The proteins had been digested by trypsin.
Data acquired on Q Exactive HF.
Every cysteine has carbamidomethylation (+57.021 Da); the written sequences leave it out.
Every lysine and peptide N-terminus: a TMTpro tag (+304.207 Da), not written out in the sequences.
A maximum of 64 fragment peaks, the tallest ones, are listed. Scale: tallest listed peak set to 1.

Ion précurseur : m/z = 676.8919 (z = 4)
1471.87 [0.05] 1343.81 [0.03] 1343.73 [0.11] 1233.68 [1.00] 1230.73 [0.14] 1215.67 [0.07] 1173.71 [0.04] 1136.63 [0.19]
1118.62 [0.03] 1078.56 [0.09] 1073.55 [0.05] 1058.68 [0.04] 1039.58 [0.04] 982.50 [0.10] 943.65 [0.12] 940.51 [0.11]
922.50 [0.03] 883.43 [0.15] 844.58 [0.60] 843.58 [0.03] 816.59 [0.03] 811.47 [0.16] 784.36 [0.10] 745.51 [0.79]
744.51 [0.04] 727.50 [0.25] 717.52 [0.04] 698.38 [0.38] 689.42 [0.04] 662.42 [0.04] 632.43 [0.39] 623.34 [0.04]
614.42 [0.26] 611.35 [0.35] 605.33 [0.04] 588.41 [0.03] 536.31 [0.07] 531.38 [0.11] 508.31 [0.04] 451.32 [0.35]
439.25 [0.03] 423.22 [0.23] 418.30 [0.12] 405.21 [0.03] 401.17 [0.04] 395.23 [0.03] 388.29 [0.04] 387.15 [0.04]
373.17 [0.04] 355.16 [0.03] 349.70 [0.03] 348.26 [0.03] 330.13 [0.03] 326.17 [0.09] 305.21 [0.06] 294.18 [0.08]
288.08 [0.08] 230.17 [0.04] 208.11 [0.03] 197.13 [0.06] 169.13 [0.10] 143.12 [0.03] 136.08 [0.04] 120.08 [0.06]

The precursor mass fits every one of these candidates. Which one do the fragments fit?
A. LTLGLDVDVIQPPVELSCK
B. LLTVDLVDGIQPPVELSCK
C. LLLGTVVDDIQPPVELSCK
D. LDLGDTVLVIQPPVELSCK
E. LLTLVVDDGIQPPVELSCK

It is E, LLTLVVDDGIQPPVELSCK. Matching b and y ions: 14 for A, 17 for B, 14 for C, 13 for D and 20 for E.

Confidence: very strong, 99%
Peak assignments:
y8: 1233.68
b4: 745.51
b5: 844.58
b3: 632.43
y3: 698.38
y2: 611.35
y1: 451.32
b3-H2O: 614.42
b4-H2O: 727.50
internal-PPVE: 423.22
y7: 1136.63
y4: 811.47
b9: 1230.73
b1: 418.30
b6: 943.65
b2: 531.38
y5: 940.51
y9-H2O: 1343.73
internal-PV-CO: 169.13
internal-PVE: 326.17
internal-PPV: 294.18
internal-DDG: 288.08
internal-PPVEL: 536.31
y8-H2O: 1215.67
intact tag: 305.21
internal-PV: 197.13
b11: 1471.87
internal-PPVELS: 623.34
b7: 1058.68
a4: 717.52
internal-DDGI: 401.17
b8: 1173.71
internal-VDDG: 387.15
y6: 1039.58
b10: 1343.81
y3 2+: 349.70
internal-VDD: 330.13
y5-H2O: 922.50
a5: 816.59
y7-H2O: 1118.62
internal-PVEL: 439.25